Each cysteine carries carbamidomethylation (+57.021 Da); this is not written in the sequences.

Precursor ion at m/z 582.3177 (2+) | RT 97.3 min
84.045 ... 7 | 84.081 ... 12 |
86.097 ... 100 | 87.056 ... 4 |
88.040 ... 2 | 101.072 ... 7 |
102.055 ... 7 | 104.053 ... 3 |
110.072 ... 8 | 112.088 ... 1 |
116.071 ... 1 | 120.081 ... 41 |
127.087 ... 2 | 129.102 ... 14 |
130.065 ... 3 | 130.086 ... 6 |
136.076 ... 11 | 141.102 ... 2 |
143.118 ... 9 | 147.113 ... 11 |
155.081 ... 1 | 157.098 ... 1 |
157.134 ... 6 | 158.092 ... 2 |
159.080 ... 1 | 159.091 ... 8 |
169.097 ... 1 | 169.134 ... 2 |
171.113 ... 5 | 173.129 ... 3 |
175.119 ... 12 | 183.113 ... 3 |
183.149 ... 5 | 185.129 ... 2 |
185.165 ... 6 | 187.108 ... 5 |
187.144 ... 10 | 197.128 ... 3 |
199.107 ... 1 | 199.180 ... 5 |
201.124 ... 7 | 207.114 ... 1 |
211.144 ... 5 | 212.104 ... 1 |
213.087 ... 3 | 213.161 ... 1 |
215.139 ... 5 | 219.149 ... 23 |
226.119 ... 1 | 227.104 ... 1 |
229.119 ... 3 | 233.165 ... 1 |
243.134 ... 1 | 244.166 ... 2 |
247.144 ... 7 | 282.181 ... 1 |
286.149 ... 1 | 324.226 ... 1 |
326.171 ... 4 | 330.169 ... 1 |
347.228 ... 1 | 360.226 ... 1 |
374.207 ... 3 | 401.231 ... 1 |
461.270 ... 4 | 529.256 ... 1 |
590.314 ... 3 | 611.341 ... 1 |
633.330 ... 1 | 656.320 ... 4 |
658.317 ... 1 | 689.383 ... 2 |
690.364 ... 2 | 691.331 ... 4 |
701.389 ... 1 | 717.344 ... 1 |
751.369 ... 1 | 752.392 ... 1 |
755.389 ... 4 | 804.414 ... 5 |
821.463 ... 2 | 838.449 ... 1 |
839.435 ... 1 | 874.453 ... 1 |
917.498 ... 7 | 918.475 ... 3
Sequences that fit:
#1 FVIDVENSLK | 0.99
PTMs: none
Formula: C53H86N12O17
Share of listed intensity explained: 61%
Protein match: Enoyl reductase (ER) domain-containing protein (LOC100806165, A0A0R0GTU4)
Species: Glycine max
Measured neutral mass: 1162.621 Da
Identified fragments: 86.097 [immonium L/I] | 120.081 [immonium F] | 219.149 [a2] | 129.102 [y1-H2O] | 84.081 [immonium K-NH3] | 147.113 [y1] | 917.498 [y8] | 247.144 [b2] | 201.124 [int SL] | 84.045 [immonium E-H2O] | 102.055 [immonium E] | 185.165 [int VI-CO] | 130.086 [y1-NH3] | 804.414 [y7] | 461.270 [y4] | 87.056 [immonium N] | 173.129 [int SL-CO] | 183.113 [int SL-H2O] | 590.314 [y5] | 229.119 [int ID] | 689.383 [y6] | 88.040 [immonium D] | 360.226 [b3] | 347.228 [y3] | 213.161 [int VI]

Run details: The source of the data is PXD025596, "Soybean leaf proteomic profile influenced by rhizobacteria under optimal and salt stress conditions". The material is from Glycine max. Digestion enzyme: trypsin. MS used: Q Exactive HF.